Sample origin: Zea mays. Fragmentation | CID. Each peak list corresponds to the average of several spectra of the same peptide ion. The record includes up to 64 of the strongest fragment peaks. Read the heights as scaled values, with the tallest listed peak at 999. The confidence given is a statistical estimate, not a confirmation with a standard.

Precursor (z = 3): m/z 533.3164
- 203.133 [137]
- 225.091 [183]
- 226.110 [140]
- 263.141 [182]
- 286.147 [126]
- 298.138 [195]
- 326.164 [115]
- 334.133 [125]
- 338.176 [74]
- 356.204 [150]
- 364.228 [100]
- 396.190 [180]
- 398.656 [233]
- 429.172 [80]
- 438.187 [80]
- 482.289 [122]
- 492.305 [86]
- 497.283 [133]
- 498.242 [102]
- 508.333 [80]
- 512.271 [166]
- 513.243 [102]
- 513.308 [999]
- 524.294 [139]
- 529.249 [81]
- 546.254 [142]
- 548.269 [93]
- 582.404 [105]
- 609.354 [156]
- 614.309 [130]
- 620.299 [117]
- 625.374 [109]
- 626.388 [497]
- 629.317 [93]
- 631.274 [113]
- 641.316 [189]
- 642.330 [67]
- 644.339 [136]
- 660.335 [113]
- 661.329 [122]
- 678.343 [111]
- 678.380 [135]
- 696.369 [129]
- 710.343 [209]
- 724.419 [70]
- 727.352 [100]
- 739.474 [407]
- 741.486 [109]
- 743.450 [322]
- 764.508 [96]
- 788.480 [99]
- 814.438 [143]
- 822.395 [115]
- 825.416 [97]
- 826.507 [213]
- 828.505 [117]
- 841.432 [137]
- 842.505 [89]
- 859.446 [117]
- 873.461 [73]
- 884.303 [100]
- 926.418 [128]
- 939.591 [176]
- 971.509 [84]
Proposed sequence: MVVESLISIIPLQR
Confidence: 0.90
Also possible: none
Mods: none
Formula: C72H128N18O20S
Calculated mass: 1596.9273 Da
Peak labels: y(4) (513.308) | y(5) (626.388) | y(6) (739.474) | y(7) (826.507) | b(6)-H2O (641.316) | y(8) (939.591) | y(5)-NH3 (609.354) | b(5) (546.254) | b(8)-H2O (841.432) | y(2)-NH3 (286.147) | b(8) (859.446) | b(6)-H2O isotope (642.330)